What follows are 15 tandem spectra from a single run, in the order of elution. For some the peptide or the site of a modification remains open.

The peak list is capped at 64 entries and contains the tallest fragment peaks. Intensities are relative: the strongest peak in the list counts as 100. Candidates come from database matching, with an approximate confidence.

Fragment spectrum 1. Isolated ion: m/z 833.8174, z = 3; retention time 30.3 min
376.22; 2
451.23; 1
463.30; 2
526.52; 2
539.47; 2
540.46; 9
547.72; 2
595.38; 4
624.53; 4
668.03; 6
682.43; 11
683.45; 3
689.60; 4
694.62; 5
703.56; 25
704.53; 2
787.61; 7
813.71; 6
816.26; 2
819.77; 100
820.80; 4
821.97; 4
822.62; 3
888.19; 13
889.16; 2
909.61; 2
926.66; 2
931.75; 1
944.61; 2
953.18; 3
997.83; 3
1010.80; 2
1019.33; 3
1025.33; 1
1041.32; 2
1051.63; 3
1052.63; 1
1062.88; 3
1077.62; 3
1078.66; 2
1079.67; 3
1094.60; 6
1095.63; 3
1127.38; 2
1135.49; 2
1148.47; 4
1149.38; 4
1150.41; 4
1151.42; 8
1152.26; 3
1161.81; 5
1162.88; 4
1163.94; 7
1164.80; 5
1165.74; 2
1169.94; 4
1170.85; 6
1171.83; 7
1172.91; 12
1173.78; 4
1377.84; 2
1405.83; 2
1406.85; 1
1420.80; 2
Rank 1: (+304.21)-ASPSK(+304.21)PASAPASR(+0.98)SGSK(+304.21) (prob. 0.90)
Protein's organism: Homo sapiens
Peaks accounted for:
595.38 y3
682.43 y4
926.66 y6
1094.60 y8
1420.80 y12
1019.33 y15^2
1079.67 b5
540.46 b5^2
624.53 b7^2
668.03 b8^2
1405.83 b9
703.56 b9^2
787.61 b11^2
953.18 b14^2
1077.62 y8-NH3
683.45 y4 iso1
1078.66 y8-NH3 iso1
1095.63 y8 iso1
1406.85 b9 iso1

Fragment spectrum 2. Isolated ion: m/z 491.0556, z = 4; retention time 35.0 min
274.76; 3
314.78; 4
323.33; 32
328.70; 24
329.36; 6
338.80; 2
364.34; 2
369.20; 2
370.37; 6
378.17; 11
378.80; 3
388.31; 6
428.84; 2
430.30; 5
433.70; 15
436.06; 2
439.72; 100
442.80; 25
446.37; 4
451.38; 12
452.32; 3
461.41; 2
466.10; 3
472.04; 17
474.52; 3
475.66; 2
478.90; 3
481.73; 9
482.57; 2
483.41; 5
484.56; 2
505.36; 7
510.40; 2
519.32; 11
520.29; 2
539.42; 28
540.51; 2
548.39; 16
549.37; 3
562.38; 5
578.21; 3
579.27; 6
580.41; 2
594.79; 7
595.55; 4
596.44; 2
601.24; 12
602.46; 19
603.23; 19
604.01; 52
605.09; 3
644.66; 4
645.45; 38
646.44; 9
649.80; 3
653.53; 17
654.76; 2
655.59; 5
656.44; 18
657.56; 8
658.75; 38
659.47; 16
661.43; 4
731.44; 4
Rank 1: (+304.21)-VN(+0.98)HVEK(+304.21)PPK(+304.21) (prob. 0.98)
Protein's organism: Homo sapiens
Peaks accounted for:
451.38 y1
548.39 y2
645.45 y3
323.33 y3^2
539.42 y4^2
604.01 y5^2
653.53 y6^2
481.73 y7^3
519.32 b2
656.44 b3
328.70 b3^2
378.17 b4^2
442.80 b5^2
658.75 b6^2
439.72 b6^3
472.04 b7^3
452.32 y1 iso1
520.29 b2 iso1
549.37 y2 iso1
646.44 y3 iso1
657.56 b3 iso1

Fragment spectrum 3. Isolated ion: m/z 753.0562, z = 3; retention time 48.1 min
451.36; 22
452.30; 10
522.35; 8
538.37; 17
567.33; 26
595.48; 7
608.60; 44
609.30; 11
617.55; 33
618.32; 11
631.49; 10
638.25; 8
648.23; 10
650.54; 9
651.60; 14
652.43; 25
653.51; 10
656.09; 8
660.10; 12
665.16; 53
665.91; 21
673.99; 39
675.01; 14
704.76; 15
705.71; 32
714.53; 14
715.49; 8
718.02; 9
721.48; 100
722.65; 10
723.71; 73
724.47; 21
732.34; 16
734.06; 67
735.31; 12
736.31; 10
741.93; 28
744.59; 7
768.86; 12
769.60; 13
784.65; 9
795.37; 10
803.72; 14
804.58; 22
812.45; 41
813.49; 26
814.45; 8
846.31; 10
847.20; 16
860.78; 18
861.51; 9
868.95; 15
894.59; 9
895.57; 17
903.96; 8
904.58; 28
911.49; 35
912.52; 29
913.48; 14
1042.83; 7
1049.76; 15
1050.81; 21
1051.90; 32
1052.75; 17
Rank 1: (+304.21)-FN(+0.98)AHGDANTIVC(+57.02)NSK(+304.21) (prob. 0.90) or (+304.21)-FNAHGDAN(+0.98)TIVC(+57.02)NSK(+304.21) (prob. 0.05)
Protein's organism: Homo sapiens
Peaks accounted for (top candidate):
451.36 y1
538.37 y2
652.43 y3
812.45 y4
911.49 y5
656.09 y9^2
741.93 y11^2
567.33 b2
638.25 b3
617.55 b9^2
673.99 b10^2
723.71 b11^2
795.37 y4-NH3
653.51 y3 iso1
813.49 y4 iso1

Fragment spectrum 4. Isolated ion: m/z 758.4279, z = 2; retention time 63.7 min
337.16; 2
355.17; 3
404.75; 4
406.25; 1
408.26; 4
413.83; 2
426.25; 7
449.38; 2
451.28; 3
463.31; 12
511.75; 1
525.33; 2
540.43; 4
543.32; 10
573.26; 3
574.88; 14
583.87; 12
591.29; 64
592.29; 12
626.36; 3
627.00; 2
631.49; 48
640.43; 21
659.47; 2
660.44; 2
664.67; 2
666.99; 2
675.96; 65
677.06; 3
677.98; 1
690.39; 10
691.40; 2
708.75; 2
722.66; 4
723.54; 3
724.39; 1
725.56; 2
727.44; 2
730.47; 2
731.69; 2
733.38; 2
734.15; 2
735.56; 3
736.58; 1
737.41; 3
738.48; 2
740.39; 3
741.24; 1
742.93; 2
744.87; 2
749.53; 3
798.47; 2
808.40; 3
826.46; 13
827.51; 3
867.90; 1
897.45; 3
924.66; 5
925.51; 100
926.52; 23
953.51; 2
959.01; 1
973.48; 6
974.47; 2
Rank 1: (+304.21)-THPSVVPGSIAF (prob. 0.99)
Protein's organism: Homo sapiens
Peaks accounted for:
591.29 y6
690.39 y7
973.48 y10
543.32 b2
640.43 b3
826.46 b5
925.51 b6
463.31 b6^2
583.87 b9^2
675.96 b11^2
573.26 y6-H2O
808.40 b5-H2O
574.88 b9-H2O^2
631.49 b10-H2O^2
749.53 precursor-H2O^2
592.29 y6 iso1
691.40 y7 iso1
827.51 b5 iso1
926.52 b6 iso1
974.47 y10 iso1

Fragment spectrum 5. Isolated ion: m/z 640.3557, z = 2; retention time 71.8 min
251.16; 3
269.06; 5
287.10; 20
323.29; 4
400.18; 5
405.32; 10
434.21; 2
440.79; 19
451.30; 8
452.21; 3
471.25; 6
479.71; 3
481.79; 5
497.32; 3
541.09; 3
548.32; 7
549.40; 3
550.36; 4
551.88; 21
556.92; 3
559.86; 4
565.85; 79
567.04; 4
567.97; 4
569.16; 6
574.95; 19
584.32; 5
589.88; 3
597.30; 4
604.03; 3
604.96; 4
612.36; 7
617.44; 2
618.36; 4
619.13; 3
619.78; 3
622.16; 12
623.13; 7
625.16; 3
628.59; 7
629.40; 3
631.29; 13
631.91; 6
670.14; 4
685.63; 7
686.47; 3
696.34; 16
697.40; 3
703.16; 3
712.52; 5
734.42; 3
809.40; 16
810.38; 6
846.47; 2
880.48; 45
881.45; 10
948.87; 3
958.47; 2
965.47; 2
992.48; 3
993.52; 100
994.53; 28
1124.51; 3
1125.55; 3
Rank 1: (+304.21)-EYVIALHM (prob. 0.99)
Protein's organism: Homo sapiens
Peaks accounted for:
287.10 y2
400.18 y3
471.25 y4
584.32 y5
846.47 y7
434.21 b1
597.30 b2
696.34 b3
809.40 b4
880.48 b5
993.52 b6
565.85 b7^2
269.06 y2-H2O
631.29 precursor-H2O^2
697.40 b3 iso1
810.38 b4 iso1
881.45 b5 iso1
994.53 b6 iso1

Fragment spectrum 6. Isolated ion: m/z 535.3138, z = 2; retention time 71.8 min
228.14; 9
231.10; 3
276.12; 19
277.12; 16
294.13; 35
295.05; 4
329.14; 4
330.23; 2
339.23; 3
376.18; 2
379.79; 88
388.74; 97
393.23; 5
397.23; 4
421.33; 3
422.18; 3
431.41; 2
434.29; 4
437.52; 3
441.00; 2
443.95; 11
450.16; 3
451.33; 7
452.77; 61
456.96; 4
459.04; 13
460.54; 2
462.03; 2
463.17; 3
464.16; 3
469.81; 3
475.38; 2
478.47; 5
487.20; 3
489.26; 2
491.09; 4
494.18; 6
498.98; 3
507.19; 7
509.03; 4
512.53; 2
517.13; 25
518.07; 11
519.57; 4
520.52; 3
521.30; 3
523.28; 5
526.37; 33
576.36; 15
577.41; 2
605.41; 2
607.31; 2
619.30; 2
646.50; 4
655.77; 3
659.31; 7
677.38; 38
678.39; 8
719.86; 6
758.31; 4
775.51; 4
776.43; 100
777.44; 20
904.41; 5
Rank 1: (+304.21)-SALTVQF (prob. 0.99)
Peaks accounted for:
294.13 y2
393.23 y3
494.18 y4
607.31 y5
463.17 b2
576.36 b3
677.38 b4
776.43 b5
276.12 y2-H2O
376.18 y3-NH3
659.31 b4-H2O
526.37 precursor-H2O^2
577.41 b3 iso1
777.44 b5 iso1

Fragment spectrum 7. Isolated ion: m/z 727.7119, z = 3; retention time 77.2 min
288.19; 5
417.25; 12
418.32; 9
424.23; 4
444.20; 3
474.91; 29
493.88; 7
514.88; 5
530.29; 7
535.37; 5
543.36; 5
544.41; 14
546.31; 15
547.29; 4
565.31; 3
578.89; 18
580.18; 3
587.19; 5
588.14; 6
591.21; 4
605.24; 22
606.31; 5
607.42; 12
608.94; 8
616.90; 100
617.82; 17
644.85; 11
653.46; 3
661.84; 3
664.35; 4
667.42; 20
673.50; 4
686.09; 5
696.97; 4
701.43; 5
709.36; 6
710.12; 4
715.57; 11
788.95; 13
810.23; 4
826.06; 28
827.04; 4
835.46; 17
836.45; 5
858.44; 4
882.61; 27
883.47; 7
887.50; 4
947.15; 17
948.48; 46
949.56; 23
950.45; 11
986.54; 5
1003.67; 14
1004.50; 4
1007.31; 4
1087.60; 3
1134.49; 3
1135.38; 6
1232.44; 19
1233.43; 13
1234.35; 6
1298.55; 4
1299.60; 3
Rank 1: (+304.21)-ALVIGEVTSGGC(+57.02)QPPQTY (prob. 0.90)
Protein's organism: Homo sapiens
Peaks accounted for:
605.24 y5
1007.31 y9
701.43 b4
887.50 b6
986.54 b7
1087.60 b8
544.41 b8^2
644.85 b11^2
788.95 b13^2
587.19 y5-H2O
578.89 b9-H2O^2
607.42 b10-H2O^2
606.31 y5 iso1

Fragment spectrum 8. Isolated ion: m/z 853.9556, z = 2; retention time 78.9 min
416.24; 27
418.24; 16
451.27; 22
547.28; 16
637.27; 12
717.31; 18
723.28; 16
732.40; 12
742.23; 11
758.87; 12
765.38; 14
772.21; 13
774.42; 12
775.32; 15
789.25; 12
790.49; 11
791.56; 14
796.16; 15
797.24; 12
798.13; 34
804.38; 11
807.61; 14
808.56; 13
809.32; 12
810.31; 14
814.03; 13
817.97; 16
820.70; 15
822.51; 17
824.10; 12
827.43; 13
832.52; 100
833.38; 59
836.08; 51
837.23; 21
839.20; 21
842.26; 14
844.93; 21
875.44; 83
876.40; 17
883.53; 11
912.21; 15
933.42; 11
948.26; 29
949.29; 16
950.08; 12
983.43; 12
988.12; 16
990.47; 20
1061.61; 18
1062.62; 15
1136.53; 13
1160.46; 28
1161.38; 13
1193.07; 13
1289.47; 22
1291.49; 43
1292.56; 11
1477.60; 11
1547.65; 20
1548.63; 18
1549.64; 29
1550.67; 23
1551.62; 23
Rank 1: (+304.21)-LEGLDTGWN(+0.98)ALGR (prob. 0.98)
Protein's organism: Homo sapiens
Peaks accounted for:
416.24 y4
774.42 y7
875.44 y8
1160.46 y11
1289.47 y12
418.24 b1
547.28 b2
832.52 b5
933.42 b6
1291.49 b9
804.38 a5
717.31 y6 or b4
990.47 y9 or b7
844.93 precursor-H2O^2
833.38 b5 iso1
876.40 y8 iso1
1161.38 y11 iso1
1292.56 b9 iso1

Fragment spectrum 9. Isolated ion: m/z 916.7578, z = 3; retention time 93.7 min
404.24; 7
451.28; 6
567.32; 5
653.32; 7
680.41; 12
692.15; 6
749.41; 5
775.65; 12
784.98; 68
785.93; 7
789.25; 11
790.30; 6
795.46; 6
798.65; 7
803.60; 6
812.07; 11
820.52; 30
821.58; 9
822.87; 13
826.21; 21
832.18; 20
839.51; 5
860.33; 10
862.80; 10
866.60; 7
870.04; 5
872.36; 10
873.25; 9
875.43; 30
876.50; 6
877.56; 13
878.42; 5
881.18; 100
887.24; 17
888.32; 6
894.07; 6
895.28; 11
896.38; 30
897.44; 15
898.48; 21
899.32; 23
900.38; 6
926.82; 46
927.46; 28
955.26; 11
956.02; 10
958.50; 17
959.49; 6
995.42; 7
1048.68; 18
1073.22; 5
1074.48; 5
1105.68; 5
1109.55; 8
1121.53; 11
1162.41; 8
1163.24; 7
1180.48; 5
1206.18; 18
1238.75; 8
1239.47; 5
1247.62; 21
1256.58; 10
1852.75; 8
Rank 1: (+304.21)-VYIN(+0.98)YYDM(+15.99)NAANVGWNNSTFA (prob. 0.90)
Protein's organism: Homo sapiens
Peaks accounted for:
653.32 y6
839.51 y7
896.38 y8
995.42 y9
1109.55 y10
1180.48 y11
404.24 b1
567.32 b2
680.41 b3
795.46 b4
958.50 b5
1121.53 b6
749.41 b9^2
784.98 b10^2
820.52 b11^2
877.56 b12^2
1852.75 b13
926.82 b13^2
955.26 b14^2
1048.68 b15^2
1105.68 b16^2
1206.18 b18^2
1256.58 b19^2
1247.62 b19-H2O^2
1162.41 b17^2 or y11-H2O
897.44 y8 iso1
959.49 b5 iso1

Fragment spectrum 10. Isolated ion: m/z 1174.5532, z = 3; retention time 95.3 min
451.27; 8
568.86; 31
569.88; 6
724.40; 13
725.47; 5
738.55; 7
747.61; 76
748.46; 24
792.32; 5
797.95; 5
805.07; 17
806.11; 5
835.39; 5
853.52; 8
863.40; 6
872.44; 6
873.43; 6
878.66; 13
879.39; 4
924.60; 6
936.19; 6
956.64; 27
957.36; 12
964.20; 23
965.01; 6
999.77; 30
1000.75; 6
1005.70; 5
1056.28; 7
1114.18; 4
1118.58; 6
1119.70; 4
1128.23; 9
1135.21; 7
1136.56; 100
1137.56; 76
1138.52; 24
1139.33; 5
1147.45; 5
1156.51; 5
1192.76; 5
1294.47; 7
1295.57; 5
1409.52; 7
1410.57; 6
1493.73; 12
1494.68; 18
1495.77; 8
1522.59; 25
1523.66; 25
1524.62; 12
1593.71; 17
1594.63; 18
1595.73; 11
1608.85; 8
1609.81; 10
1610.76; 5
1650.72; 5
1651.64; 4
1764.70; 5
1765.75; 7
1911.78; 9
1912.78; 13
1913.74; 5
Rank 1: (+304.21)-EFYQC(+57.02)DFDIAGNFDPM(+15.99)IPDAEC(+57.02)LK(+304.21) at M+2 (prob. 0.80) or (+304.21)-EFYQC(+57.02)DFDIAGNFDP(+15.99)MIPDAEC(+57.02)LK(+304.21) at M+2 (prob. 0.15)
Protein's organism: Homo sapiens
Peaks accounted for (top candidate):
451.27 y1
724.40 y3
853.52 y4
924.60 y5
1136.56 y7
568.86 y7^2
1493.73 y10
747.61 y10^2
1608.85 y11
805.07 y11^2
878.66 y12^2
964.20 y14^2
999.77 y15^2
1056.28 y16^2
872.44 b4
1147.45 b6
1294.47 b7
1409.52 b8
1522.59 b9
1593.71 b10
1650.72 b11
1764.70 b12
1911.78 b13
956.64 b13^2
1192.76 b17^2
835.39 y4-H2O
1118.58 y7-H2O
1494.68 a9
725.47 y3 iso1
1119.70 y7-H2O iso1
1137.56 y7 iso1
1295.57 b7 iso1
1410.57 b8 iso1
1523.66 b9 iso1
1594.63 b10 iso1
1609.81 y11 iso1
1651.64 b11 iso1
1912.78 b13 iso1

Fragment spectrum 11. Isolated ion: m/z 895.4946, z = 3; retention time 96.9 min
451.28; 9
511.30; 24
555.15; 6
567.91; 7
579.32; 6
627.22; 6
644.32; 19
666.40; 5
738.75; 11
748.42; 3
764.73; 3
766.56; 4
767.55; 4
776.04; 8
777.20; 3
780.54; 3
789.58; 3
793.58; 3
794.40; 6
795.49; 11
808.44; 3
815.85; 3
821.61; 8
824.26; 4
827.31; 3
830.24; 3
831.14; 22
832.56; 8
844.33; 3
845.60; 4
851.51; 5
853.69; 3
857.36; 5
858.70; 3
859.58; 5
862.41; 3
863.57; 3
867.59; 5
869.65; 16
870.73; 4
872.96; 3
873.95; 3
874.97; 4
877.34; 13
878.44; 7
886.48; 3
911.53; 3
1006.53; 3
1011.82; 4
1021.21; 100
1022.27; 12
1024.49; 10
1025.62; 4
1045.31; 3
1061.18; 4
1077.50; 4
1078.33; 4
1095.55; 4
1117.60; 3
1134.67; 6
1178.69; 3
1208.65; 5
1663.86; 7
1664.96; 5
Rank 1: TDLSNIPGLLAIDQVLPEESQK(+304.21) (prob. 0.99)
Protein's organism: Homo sapiens
Peaks accounted for:
451.28 y1
579.32 y2
666.40 y3
511.30 y6^2
567.91 y7^2
738.75 y10^2
831.14 y12^2
1021.21 y16^2
644.32 b6
911.53 b9
1024.49 b10
1095.55 b11
1208.65 b12
776.04 b15^2
1663.86 b16
832.56 b16^2
627.22 b6-NH3
1006.53 b10-H2O
795.49 y4 or y11^2
1025.62 b10 iso1
1664.96 b16 iso1

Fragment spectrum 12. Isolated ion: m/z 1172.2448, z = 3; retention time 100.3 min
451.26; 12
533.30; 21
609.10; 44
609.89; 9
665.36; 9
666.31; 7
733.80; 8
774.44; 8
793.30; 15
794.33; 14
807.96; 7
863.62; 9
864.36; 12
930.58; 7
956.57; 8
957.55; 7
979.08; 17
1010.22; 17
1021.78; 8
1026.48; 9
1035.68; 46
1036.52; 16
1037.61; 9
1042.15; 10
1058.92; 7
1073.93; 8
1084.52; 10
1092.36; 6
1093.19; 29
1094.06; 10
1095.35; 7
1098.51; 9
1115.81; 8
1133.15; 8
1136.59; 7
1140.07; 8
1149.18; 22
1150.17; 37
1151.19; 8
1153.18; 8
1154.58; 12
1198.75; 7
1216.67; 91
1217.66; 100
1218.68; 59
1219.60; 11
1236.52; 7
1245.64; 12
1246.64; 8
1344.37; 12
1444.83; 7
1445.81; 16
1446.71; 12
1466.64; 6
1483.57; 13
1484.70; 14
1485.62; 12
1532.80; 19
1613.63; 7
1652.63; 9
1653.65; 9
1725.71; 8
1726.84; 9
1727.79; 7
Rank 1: (+304.21)-DLPYDQC(+57.02)TWEIDDIDIPYYDNLK(+304.21) at M+2 (prob. 0.85)
Protein's organism: Homo sapiens
Peaks accounted for:
451.26 y1
956.57 y5
1216.67 y7
609.10 y7^2
665.36 y8^2
1444.83 y9
533.30 b2
1483.57 b9
1725.71 b11
863.62 b11^2
1092.36 b15^2
1149.18 b16^2
1150.17 y16-H2O^2
1140.07 b16-H2O^2
793.30 b4 or y4
1484.70 b9 iso1
1726.84 b11 iso1

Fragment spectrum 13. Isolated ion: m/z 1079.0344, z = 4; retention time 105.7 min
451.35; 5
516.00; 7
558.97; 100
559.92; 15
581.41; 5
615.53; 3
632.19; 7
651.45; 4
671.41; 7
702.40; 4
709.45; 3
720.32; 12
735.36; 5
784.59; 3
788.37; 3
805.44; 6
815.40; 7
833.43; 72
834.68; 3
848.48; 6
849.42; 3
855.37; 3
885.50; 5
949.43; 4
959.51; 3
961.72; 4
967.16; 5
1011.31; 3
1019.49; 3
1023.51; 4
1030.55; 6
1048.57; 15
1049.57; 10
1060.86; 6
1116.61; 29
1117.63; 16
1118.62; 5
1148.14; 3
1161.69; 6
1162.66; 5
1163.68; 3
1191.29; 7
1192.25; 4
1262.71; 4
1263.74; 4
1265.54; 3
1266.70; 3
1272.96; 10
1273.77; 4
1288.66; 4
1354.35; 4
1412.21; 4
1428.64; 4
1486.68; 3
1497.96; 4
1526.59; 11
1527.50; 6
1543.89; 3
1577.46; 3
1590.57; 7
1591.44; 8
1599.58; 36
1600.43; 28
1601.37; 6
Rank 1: (+304.21)-DDSIITVLTGN(+0.98)GDYYSSGNDLTNFTDIPPGGVEEK(+304.21) (prob. 0.55) or (+304.21)-DDSIITVLTGNGDYYSSGNDLTN(+0.98)FTDIPPGGVEEK(+304.21) (prob. 0.10) or (+304.21)-DDSIITVLTGNGDYYSSGN(+0.98)DLTNFTDIPPGGVEEK(+304.21) (prob. 0.05)
Peaks accounted for (top candidate):
451.35 y1
709.45 y3
1019.49 y7
1116.61 y8
558.97 y8^2
1191.29 y20^2
1272.96 y21^2
1354.35 y22^2
1497.96 y25^2
1526.59 y26^2
735.36 b4
949.43 b6
1048.57 b7
1161.69 b8
1262.71 b9
1599.58 b27^2
1030.55 b7-H2O
1049.57 b7 iso1
1117.63 y8 iso1
1162.66 b8 iso1

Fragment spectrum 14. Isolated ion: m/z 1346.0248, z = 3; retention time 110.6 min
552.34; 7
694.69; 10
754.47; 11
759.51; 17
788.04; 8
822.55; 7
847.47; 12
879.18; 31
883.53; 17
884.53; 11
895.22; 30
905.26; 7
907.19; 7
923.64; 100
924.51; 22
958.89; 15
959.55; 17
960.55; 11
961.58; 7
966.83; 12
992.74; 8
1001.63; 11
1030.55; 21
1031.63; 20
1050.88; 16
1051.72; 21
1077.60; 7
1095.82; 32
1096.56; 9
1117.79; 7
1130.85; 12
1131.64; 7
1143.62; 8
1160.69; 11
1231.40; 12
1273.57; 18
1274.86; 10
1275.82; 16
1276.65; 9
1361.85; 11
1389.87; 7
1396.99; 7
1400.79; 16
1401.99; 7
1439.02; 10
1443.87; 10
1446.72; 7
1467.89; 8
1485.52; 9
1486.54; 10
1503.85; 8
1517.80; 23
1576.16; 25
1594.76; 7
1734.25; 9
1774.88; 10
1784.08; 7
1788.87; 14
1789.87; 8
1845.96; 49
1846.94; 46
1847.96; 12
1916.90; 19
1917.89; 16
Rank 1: (+304.21)-ENVSILAEDLEGSLASSVAGPNSESMIFETTTK(+304.21) at M+1 (prob. 0.80) or (+304.21)-ENVSILAEDLEGSLASSVAGPN(+0.98)SESMIFETTTK(+304.21) (prob. 0.10)
Protein's organism: Homo sapiens
Peaks accounted for (top candidate):
552.34 y2
754.47 y4
883.53 y5
1030.55 y6
1361.85 y9
1788.87 y13
895.22 y13^2
1916.90 y15
1231.40 y21^2
1594.76 y28^2
847.47 b5
1160.69 b8
1275.82 b9
1517.80 b11
759.51 b11^2
788.04 b12^2
1774.88 b14
1273.57 b23^2
1446.72 b26^2
1001.63 b17-H2O^2
1784.08 b32-H2O^2
923.64 y14^2 or b15^2
1095.82 y18^2 or b19^2
1845.96 y14 or b15
884.53 y5 iso1
1276.65 b9 iso1
1789.87 y13 iso1
1917.89 y15 iso1

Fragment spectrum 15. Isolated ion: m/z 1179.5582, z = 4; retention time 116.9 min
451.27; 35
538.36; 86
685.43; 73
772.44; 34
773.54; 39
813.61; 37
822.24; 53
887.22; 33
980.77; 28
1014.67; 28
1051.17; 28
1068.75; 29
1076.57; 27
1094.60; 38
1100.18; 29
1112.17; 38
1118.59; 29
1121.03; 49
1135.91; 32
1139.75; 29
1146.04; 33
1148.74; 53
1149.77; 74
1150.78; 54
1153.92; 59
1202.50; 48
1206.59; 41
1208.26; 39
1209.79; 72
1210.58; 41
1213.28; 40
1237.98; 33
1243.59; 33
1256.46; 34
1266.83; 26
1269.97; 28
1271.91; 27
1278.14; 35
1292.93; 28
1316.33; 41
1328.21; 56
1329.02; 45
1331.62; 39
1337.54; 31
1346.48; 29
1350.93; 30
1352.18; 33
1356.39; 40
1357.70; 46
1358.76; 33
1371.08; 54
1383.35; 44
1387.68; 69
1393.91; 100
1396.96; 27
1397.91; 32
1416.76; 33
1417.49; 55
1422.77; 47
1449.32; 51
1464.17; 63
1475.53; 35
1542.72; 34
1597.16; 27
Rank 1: (+304.21)-AENGQFEEFGQTFGENDVIGC(+57.02)FANFETEEVELSFSK(+304.21) at M+1 (prob. 0.55) or (+304.21)-AEN(+0.98)GQFEEFGQTFGENDVIGC(+57.02)FANFETEEVELSFSK(+304.21) (prob. 0.25)
Peaks accounted for (top candidate):
451.27 y1
538.36 y2
685.43 y3
772.44 y4
1014.67 y6
1206.59 y18^2
1237.98 b20^2

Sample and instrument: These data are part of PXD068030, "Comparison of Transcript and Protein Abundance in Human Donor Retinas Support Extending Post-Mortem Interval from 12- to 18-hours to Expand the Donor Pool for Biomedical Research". Organism of origin: Homo sapiens. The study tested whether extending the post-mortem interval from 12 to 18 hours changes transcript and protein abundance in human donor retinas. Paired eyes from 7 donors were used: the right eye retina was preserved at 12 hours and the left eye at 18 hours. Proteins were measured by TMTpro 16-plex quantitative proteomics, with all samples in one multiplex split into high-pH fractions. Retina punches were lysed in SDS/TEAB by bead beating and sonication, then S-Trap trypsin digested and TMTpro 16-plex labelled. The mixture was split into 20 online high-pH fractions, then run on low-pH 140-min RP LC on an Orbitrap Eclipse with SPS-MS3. Sample details: material: retina (macular punch inferior to fovea); mixed in multiplex: post-mortem interval 12 h and 18 h, 7 donors; fraction: high pH fraction 25% acetonitrile. Peptides were produced with trypsin as the protease. The measurements used Orbitrap Eclipse as the mass spectrometer and CID for fragmentation. The fragment scans are low resolution (about ±0.5 m/z).